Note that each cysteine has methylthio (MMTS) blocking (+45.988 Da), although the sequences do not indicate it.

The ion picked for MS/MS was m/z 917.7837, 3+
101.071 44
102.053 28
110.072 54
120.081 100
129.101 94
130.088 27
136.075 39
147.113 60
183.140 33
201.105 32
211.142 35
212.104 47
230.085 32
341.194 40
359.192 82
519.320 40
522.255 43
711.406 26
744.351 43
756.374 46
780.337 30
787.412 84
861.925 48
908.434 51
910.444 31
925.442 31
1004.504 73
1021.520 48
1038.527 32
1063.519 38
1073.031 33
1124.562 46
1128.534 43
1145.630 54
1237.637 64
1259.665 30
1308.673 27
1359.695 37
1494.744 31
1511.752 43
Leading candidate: FSQMLHPIFEEASNVIKEEYPDK (0.90)
Formula: C125H187N29O39S
Matched intensity: 45%
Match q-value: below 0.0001
Protein match: Endoplasmic reticulum resident protein 44 (ERP44, A0A8V0XZJ3)
Protein's organism: Gallus gallus
Measured neutral mass: 2750.329 Da
Matched peaks: y1 at 147.113; y3 at 359.192; y4 at 522.255; y6 at 780.337; y7 at 908.434; y8 at 1021.520; y17 2+ at 1004.504; y18 2+ at 1073.031; b6 at 744.351; y1-H2O at 129.101; y1-NH3 at 130.088; immonium Q at 101.071; immonium H at 110.072; immonium F at 120.081; immonium Y at 136.075

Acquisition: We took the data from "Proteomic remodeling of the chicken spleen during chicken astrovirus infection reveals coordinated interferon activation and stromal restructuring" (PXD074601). Sample from Gallus gallus. Recorded for this sample: strain: specific-pathogen-free White Leghorn; material: spleen; time: 4 days post-infection. Protease used: trypsin. The instrument was Q Exactive.